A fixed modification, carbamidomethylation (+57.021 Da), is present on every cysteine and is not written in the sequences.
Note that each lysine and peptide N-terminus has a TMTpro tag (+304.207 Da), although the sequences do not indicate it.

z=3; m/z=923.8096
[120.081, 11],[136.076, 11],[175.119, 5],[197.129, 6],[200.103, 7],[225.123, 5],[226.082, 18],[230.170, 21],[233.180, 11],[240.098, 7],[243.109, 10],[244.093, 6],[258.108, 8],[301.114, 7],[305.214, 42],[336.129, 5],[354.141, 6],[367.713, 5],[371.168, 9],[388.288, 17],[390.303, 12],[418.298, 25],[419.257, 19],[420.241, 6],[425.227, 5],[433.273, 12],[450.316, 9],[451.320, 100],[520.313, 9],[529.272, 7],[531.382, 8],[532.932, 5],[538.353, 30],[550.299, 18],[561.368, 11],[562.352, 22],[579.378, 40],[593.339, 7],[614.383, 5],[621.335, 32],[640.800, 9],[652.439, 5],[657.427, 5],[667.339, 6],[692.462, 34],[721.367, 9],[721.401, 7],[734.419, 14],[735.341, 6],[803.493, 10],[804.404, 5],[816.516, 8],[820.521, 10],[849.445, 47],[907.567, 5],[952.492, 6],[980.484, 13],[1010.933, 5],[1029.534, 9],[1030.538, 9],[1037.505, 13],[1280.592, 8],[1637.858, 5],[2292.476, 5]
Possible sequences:
#1 NMALDMGNEIDAQNQQIQK [99%]
Modifications: only the fixed ones
Theoretical neutral mass: 2768.4082 Da
Error: -0.5 ppm
Cleavages seen: 12 of 18
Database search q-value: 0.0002
Protein match: Synaptosomal-associated protein 23 (Snap23, O70377)
Protein positions: 167-185
Species: Rattus norvegicus
Measured neutral mass: 2768.407 Da
Order not shown by the fragments: N8-E9, I10-Q15
Fragment matches: 200.103 [internal AQ] | 226.082 [internal NE-18] | 243.109 [internal QN] | 244.093 [internal NE] | 301.114 [internal GNE] | 305.214 [intact tag] | 371.168 [internal QNQ] | 419.257 [b1] | 451.320 [y1] | 550.299 [b2] | 561.368 [y2-18] | 562.352 [y2-17] | 579.378 [y2] | 593.339 [a3] | 621.335 [b3] | 692.462 [y3] | 734.419 [b4] | 803.493 [y4-17] | 820.521 [y4] | 849.445 [b5] | 952.492 [a6] | 980.484 [b6] | 1037.505 [b7] | 1280.592 [b9]

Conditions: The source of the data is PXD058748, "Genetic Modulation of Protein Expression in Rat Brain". This sample is of Rattus norvegicus origin. Sample conditions: material: whole brain. The protease used was trypsin. Run on Orbitrap Fusion, fragmented with HCD.